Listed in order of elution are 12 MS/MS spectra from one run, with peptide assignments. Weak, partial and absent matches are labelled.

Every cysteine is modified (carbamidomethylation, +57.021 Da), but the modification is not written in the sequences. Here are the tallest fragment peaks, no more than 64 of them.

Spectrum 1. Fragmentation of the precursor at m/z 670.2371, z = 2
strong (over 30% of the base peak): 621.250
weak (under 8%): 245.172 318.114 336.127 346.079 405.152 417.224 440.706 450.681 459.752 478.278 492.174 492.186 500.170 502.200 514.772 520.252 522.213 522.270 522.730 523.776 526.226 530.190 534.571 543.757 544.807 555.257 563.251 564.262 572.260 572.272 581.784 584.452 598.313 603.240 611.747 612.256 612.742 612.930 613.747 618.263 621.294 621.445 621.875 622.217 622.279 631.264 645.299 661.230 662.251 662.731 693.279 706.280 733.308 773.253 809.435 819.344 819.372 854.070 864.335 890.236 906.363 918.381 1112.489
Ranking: {"S(ph)HSTY(ph)SSTPGR": "doubtful", "SHSTY(ph)SST(ph)PGR": "doubtful", "SHSTY(ph)SS(ph)TPGR": "doubtful", "SHSTY(ph)S(ph)STPGR": "doubtful"}
These differ only in where the modification sits.
Identified fragments for the first candidate: 621.250 = prec-98^2+, 661.230 = prec-18^2+

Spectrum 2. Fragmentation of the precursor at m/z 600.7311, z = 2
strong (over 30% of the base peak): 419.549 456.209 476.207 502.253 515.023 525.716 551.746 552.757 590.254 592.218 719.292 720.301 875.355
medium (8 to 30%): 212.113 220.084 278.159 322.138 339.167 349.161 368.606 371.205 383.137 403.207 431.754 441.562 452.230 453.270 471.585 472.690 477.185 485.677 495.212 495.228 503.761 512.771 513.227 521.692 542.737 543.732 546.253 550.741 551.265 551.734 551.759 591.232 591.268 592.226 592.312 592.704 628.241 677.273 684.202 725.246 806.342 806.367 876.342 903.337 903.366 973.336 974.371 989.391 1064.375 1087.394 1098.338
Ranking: {"LNS(ph)SENGEDR": "tentative", "LNSS(ph)ENGEDR": "tentative"}
These differ only in where the modification sits.
Identified fragments for the first candidate: 476.207 = y4, 590.254 = y5, 719.292 = y6, 806.342 = y7, 973.336 = y8, 725.246 = b6, 875.355 = y8-98, 989.391 = y9-98, 513.227 = b5-98, 551.746 = prec-98^2+, 592.218 = prec-17^2+

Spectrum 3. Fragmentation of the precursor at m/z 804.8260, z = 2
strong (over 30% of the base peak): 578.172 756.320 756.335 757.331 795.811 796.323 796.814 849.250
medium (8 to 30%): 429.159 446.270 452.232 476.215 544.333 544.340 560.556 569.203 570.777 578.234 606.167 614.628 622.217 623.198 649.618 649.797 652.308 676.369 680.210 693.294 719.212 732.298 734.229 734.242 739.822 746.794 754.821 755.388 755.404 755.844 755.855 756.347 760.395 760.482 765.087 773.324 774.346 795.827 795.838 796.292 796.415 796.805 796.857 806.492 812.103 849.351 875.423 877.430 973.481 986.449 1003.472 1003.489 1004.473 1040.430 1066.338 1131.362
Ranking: {"(pyro)-QNY(ph)HQDSEAAINR": "fairly confident"}
Calculated monoisotopic mass: 1607.6366 Da
Precursor error: +0.5 ppm
Bond coverage: 4 of 12
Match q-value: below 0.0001
Identified fragments: 760.395 = y7, 875.423 = y8, 1003.472 = y9, 570.777 = y10^2+, 606.167 = b4, 734.229 = b5, 849.250 = b6, 986.449 = y9-17, 578.172 = a4, 755.844 = prec-98^2+, 795.827 = prec-18^2+, 796.323 = prec-17^2+, 623.198 = int NY(ph)HQ, 1004.473 = y9 isotope

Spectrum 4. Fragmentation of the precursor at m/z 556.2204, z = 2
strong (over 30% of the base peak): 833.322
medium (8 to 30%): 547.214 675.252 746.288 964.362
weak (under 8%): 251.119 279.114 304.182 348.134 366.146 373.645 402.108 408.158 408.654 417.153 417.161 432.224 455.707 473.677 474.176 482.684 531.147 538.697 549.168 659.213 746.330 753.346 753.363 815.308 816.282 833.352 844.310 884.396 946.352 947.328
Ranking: {"FMSAY(ph)EQR": "confident"}
Calculated monoisotopic mass: 1110.4205 Da
Precursor error: +5.1 ppm
Bond coverage: 5 of 7
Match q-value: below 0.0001
Identified fragments: 432.224 = y3, 675.252 = y4, 746.288 = y5, 373.645 = y5^2+, 833.322 = y6, 417.161 = y6^2+, 964.362 = y7, 482.684 = y7^2+, 279.114 = b2, 366.146 = b3, 815.308 = y6-18, 816.282 = y6-17, 408.158 = y6-18^2+, 408.654 = y6-17^2+, 946.352 = y7-18, 947.328 = y7-17, 473.677 = y7-18^2+, 474.176 = y7-17^2+, 348.134 = b3-18, 251.119 = a2, 547.214 = prec-18^2+, 402.108 = int SAY(ph), 531.147 = int SAY(ph)E

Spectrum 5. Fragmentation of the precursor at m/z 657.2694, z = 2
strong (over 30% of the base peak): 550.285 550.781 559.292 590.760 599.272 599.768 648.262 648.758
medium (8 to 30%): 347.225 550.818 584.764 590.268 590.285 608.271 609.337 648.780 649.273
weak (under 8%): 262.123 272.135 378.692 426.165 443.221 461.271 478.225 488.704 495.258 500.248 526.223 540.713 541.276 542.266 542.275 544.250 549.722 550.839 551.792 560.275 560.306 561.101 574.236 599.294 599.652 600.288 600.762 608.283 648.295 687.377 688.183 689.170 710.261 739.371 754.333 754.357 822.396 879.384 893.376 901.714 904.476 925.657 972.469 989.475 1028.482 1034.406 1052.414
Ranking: {"QSS(ph)S(ph)RFNLSK": "leaning", "QS(ph)S(ph)SRFNLSK": "doubtful"}
These differ only in where the modification sits.
Identified fragments for the first candidate: 347.225 = y3, 461.271 = y4, 549.722 = y8^2+, 540.713 = y8-18^2+, 544.250 = y9-98^2+, 688.183 = b5-18, 689.170 = b5-17, 608.283 = prec-98^2+, 648.262 = prec-18^2+, 648.758 = prec-17^2+

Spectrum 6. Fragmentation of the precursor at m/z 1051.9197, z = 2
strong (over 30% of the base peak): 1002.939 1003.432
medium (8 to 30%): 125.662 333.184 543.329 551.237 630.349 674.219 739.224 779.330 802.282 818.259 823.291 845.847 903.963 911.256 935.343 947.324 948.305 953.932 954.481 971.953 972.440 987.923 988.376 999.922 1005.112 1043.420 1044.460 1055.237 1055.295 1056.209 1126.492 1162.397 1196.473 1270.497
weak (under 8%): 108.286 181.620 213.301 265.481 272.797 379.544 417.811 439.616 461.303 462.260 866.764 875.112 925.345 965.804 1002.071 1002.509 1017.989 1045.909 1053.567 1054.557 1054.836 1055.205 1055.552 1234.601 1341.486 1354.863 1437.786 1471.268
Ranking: {"(ac)-AAGGDHGSPDSY(ph)RS(ph)PLASR": "doubtful", "(ac)-AAGGDHGS(ph)PDSYRS(ph)PLASR": "doubtful", "(ac)-AAGGDHGSPDS(ph)YRS(ph)PLASR": "doubtful"}
These differ only in where the modification sits.
Identified fragments for the first candidate: 333.184 = y3, 543.329 = y5, 1196.473 = y9, 1002.939 = prec-98^2+, 1043.420 = prec-17^2+, 1003.432 = prec-98^2+ isotope

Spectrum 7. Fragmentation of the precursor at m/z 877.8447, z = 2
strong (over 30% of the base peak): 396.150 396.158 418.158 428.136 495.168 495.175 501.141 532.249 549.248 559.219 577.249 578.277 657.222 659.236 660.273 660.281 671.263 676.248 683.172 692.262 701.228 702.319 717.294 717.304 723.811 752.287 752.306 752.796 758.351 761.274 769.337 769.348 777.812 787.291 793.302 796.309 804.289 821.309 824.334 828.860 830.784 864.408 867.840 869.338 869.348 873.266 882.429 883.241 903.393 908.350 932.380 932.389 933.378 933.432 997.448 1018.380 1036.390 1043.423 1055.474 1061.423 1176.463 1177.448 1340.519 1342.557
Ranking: {"AEGY(ph)AEGDLTLY(ph)HR": "fairly confident"}
Calculated monoisotopic mass: 1753.6750 Da
Precursor error: -0.1 ppm
Bond coverage: 6 of 13
Identified fragments: 769.337 = y5, 882.429 = y6, 997.448 = y7, 777.812 = y12^2+, 501.141 = b4, 701.228 = b6, 873.266 = b8, 752.306 = y5-17, 864.408 = y6-18, 828.860 = prec-98^2+, 869.338 = prec-17^2+

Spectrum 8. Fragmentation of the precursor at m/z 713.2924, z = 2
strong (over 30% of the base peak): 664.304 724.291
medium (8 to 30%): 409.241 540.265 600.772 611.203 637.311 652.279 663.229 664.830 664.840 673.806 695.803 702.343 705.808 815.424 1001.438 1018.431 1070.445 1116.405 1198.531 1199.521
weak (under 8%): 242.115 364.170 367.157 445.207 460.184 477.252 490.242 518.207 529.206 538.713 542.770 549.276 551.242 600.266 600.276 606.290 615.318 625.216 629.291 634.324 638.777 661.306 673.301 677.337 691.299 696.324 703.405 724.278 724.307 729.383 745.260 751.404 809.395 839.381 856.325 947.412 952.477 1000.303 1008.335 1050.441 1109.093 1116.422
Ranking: {"KES(ph)YSVY(ph)VYK": "fairly confident"}
Calculated monoisotopic mass: 1424.5666 Da
Precursor error: +2.5 ppm
Bond coverage: 4 of 9
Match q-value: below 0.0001
Identified fragments: 409.241 = y3, 652.279 = y4, 1001.438 = y7, 1116.405 = b8, 1070.445 = y8-98, 1199.521 = y9-98, 600.266 = y9-98^2+, 1000.303 = b7-17, 460.184 = b7-98^2+, 1018.431 = b8-98, 664.304 = prec-98^2+, 529.206 = int SVY(ph)V

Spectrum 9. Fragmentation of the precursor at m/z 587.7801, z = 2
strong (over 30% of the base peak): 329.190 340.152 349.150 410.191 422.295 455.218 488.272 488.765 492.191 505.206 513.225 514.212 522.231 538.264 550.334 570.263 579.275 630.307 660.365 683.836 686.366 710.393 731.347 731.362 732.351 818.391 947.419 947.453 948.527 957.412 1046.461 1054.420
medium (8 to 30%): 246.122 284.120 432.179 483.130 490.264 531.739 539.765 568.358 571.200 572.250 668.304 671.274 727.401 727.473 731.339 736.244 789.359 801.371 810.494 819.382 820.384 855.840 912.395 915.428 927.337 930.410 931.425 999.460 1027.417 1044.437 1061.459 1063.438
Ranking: {"LNESTY(ph)VLR": "confident"}
Calculated monoisotopic mass: 1173.5431 Da
Precursor error: +2.2 ppm
Bond coverage: 5 of 8
Identified fragments: 630.307 = y4, 731.347 = y5, 818.391 = y6, 947.419 = y7, 1061.459 = y8, 930.410 = y7-17, 1044.437 = y8-17, 522.231 = y8-18^2+, 340.152 = b3-17, 579.275 = prec-17^2+

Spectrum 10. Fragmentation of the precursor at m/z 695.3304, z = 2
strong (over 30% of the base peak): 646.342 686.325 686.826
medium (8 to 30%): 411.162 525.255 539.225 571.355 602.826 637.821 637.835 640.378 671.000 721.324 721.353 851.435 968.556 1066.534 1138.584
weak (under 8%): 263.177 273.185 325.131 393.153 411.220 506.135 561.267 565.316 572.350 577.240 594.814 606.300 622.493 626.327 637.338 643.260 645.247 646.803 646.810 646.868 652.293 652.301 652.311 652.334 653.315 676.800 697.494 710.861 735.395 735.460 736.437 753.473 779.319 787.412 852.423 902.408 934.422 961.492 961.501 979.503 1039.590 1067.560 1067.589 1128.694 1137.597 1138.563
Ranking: {"DHASQLS(ph)PVLSR": "confident"}
Calculated monoisotopic mass: 1388.6449 Da
Precursor error: +0.9 ppm
Bond coverage: 6 of 11
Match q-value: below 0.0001
Identified fragments: 571.355 = y5, 851.435 = y7, 979.503 = y8, 1066.534 = y9, 637.821 = y11^2+, 411.162 = b4, 539.225 = b5, 652.301 = b6, 640.378 = y6-98, 753.473 = y7-98, 961.492 = y8-18, 968.556 = y9-98, 525.255 = y9-17^2+, 1039.590 = y10-98, 393.153 = b4-18, 721.324 = b7-98, 646.342 = prec-98^2+, 686.325 = prec-18^2+, 686.826 = prec-17^2+

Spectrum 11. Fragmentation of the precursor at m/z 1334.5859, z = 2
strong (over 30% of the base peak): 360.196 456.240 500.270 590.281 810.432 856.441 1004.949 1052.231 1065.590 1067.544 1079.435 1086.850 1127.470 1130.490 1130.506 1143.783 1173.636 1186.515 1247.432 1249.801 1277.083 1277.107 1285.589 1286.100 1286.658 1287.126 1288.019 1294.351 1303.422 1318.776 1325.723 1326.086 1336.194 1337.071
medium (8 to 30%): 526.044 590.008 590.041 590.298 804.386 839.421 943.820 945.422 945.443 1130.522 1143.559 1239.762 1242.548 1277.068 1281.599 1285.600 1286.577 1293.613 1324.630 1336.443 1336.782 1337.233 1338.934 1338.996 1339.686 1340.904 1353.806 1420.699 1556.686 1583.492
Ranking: {"EGVILTNESAAS(ph)TGQPDNDVTEGQR": "tentative", "EGVILTNESAAST(ph)GQPDNDVTEGQR": "tentative"}
These differ only in where the modification sits.
Identified fragments for the first candidate: 360.196 = y3, 590.281 = y5, 804.386 = y7, 1130.506 = y10, 856.441 = b8, 1556.686 = y15-98, 839.421 = b8-17, 1067.544 = b11-18, 1285.600 = prec-98^2+, 1326.086 = prec-17^2+

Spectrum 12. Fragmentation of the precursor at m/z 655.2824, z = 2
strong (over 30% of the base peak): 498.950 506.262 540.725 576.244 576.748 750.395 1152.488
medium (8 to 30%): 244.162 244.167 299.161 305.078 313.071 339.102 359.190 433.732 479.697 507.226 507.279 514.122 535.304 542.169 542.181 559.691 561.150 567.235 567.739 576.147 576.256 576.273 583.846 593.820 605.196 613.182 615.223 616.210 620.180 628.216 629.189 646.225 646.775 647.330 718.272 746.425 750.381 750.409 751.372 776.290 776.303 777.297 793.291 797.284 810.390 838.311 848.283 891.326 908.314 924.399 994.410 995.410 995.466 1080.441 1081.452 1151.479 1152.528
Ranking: {"SAASY(ph)MLFDPK": "fairly confident"}
Calculated monoisotopic mass: 1308.5461 Da
Precursor error: +3.1 ppm
Bond coverage: 6 of 10
Identified fragments: 244.167 = y2, 359.190 = y3, 506.262 = y4, 750.381 = y6, 1080.441 = y8, 540.725 = y8^2+, 1151.479 = y9, 576.244 = y9^2+, 567.235 = y9-18^2+, 507.226 = int MLFD, 567.739 = y9-18^2+ isotope, 576.748 = y9^2+ isotope, 1081.452 = y8 isotope

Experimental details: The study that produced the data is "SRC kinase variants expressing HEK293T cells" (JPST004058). The specimen is from Homo sapiens. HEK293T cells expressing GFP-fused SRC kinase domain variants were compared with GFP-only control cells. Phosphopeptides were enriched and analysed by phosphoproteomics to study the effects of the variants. Proteins were proteolysed with trypsin.